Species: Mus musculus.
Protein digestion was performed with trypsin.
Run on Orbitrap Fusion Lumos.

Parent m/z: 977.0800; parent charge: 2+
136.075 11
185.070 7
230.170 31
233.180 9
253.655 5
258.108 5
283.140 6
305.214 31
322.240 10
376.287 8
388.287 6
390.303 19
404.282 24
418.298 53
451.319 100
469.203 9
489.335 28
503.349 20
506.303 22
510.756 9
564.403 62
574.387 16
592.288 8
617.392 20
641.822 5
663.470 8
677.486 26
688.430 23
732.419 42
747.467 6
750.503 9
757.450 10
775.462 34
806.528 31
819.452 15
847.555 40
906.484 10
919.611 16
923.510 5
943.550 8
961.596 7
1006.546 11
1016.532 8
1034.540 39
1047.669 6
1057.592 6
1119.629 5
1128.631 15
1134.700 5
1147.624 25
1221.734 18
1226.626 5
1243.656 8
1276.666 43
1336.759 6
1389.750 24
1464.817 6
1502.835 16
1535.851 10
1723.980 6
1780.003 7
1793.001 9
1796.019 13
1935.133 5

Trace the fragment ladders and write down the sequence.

A precursor at m/z 977.0800 with charge 2+ means a neutral mass of 1952.145 Da.

y ladder from the C-terminus, baseline water + proton = 19.018:
y1 451.319: +432.301 = K(+304.21)
y2 564.403: +113.084 = L/I
y3 677.486: +113.083 = L/I
y4 806.528: +129.042 = E
y5 919.611: +113.083 = L/I
y6 1047.669: +128.058 = Q
y7 1134.700: +87.031 = S
y8 1221.734: +87.034 = S
y9 1336.759: +115.025 = D
y10 1464.817: +128.058 = Q
y11 1535.851: +71.034 = A
Gap between the last y ion and the whole peptide (MH+): 417.30 = L/I with the terminal +304.21

b series, read from the N-terminus, beginning at a proton (1.007):
b1 418.298: +417.291 = L/I with the terminal +304.21
b2 489.335: +71.037 = A
b3 617.392: +128.057 = Q
b4 732.419: +115.027 = D
b5 819.452: +87.033 = S
b6 906.484: +87.032 = S
b7 1034.540: +128.056 = Q
b8 1147.624: +113.084 = L/I
b9 1276.666: +129.042 = E
b10 1389.750: +113.084 = L/I
b11 1502.835: +113.085 = L/I
What is left from the last b ion to MH+ less water: 432.31 = K(+304.21)

The matching peptide is [+304.2071]-LAQDSSQIELLK[+304.2071]; 1952.144 Da is its calculated mass. The ladders do not distinguish L from I.

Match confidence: secure, 99%
Peak labels:
451.319: y1
564.403: y2
418.298: b1
1276.666: b9
732.419: b4
1034.540: b7
305.214: whole tag
806.528: y4
489.335: b2
677.486: y3
1147.624: b8
1389.750: b10
617.392: b3
390.303: a1
1221.734: y8
919.611: y5
1502.835: b11
819.452: b5
1006.546: a7
906.484: b6
1535.851: y11
1016.532: b7-H2O
1336.759: y9
1047.669: y6
1464.817: y10
1134.700: y7
1119.629: a8